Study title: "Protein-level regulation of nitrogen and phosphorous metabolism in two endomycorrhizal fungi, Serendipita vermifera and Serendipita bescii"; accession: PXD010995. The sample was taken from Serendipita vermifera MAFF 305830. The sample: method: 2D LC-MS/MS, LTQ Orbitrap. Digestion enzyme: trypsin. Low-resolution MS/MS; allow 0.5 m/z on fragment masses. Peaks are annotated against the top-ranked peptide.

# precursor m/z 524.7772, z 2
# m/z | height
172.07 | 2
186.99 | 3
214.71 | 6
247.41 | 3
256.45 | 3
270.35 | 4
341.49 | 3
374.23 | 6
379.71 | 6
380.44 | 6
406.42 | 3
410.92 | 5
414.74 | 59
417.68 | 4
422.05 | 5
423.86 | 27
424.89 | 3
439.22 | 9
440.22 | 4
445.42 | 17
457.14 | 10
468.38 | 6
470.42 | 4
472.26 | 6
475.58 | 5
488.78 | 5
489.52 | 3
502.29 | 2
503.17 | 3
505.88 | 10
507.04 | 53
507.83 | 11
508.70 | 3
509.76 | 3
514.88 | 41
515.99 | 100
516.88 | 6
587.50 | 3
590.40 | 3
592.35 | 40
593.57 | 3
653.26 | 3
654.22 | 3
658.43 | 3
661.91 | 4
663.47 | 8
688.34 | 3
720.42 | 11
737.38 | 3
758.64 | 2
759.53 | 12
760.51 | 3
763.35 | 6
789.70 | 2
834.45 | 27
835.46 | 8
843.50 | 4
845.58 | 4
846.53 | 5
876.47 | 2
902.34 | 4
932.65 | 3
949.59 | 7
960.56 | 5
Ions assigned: 515.99 [prec-H2O++]; 592.35 [y5]; 834.45 [y8]; 445.42 [y4]; 720.42 [y7]; 457.14 [b5]; 439.22 [b5-H2O]; 835.46 [y8 isotope]; 663.47 [y6]; 949.59 [y9]; 374.23 [y3]; 902.34 [b9]
Peptide call: VDNGAFANLK - very high
Molecular formula: C46H73N13O15
Calculated mass: 1047.5349 Da
Bonds covered: 8 of 9
Order not fixed by the main ion series: N8-L9